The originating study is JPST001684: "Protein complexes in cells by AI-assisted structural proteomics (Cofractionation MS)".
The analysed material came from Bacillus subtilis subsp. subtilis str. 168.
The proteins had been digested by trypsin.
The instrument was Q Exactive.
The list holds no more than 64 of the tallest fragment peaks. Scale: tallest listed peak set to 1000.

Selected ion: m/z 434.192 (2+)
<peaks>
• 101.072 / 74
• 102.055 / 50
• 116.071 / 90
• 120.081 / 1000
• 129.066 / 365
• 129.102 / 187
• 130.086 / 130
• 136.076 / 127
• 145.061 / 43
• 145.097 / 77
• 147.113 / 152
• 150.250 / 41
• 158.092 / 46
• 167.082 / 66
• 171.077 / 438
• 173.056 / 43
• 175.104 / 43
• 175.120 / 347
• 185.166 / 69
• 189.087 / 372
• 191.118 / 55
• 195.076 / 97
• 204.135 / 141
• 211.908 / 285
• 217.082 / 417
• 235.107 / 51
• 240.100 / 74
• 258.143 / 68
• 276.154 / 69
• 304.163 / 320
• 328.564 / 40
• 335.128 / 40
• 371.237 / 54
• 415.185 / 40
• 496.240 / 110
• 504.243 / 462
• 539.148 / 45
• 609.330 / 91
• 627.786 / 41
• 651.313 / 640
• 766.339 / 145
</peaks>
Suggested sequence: TDDM(ox)LEK
Certainty: 85%
Next best: TDFAEER (5%)
Molecular formula: C34H58N8O16S
Calculated mass: 866.3691 Da
Explained intensity: 32%
Bond coverage: 4 of 6
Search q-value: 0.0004
Protein: Uncharacterized protein (SC09_contig10orf00049, A0A0D1KUE1)
Residues: 16-22
Peak identities (first sequence):
102.06 imm(E)
129.10 y1-18
130.09 y1-17
147.11 y1
189.09 a2
217.08 b2
258.14 y2-18
276.15 y2
651.31 y5
766.34 y6